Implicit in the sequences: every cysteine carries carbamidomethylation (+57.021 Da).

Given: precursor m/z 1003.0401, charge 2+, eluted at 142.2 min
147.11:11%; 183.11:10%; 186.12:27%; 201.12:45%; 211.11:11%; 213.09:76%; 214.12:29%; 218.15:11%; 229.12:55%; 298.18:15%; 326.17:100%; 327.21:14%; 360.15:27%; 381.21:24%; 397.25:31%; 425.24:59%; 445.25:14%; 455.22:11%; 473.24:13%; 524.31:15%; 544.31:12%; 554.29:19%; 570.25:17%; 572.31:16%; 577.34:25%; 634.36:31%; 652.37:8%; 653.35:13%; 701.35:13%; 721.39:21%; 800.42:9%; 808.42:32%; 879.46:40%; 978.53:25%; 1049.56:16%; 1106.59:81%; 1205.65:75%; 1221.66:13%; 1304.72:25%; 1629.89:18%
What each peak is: 147.11 y1; 218.15 y2; 381.21 y3; 577.34 y5; 634.36 y6; 721.39 y7; 808.42 y8; 879.46 y9; 978.53 y10; 1049.56 y11; 1106.59 y12; 1205.65 y13; 1304.72 y14; 1629.89 y17; 229.12 b2; 473.24 b4; 701.35 b6; 800.42 b7; 211.11 b2-H2O; 570.25 b5-H2O; 201.12 a2; 445.25 a4; 213.09 internal PD; 326.17 internal PDL; 360.15 internal FPD; 425.24 internal PDLV; 524.31 internal PDLVV
Suggested sequence: EVFPDLVVGAVASSGPVYAK
Probability correct: 99%
Modified residues: none | Formula: C93H145N21O28 | Calculated mass: 2004.0568 Da | Share of listed intensity explained: 80% | Backbone bonds with an ion: 16 of 19 | Protein's organism: Caenorhabditis elegans | Measured neutral mass: 2004.066 Da

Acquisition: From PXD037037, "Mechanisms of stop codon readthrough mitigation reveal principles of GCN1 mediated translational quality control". Organisms in this study: Caenorhabditis elegans and Homo sapiens. Digestion of the proteins employed trypsin. Instrument: Q Exactive HF; fragmentation: HCD.